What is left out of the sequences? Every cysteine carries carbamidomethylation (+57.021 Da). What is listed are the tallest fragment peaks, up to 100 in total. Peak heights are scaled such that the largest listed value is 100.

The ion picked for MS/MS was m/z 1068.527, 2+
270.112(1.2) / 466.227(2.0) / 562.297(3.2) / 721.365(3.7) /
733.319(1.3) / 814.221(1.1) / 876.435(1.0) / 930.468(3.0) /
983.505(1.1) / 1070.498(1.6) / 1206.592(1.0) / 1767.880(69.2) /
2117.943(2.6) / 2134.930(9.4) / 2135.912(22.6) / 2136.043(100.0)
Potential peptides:
1. GDPVPPPAAQPPQYPWYQK (90%)
Modified residues: none | Chemical formula: C102H142N24O27 | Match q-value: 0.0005
Assignments: 721.37 y5 | 1206.59 y9 | 1767.88 y15 | 466.23 b5 | 930.47 b10 | 2136.04 precursor | 562.30 int(PPPAAQ)

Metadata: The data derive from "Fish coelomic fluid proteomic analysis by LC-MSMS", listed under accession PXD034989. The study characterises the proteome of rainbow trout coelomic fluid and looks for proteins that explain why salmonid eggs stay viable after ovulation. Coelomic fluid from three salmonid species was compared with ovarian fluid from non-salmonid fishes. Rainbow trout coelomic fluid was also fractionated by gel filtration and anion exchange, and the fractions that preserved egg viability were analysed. The protease used was trypsin. Note that the instrument was timsTOF Pro.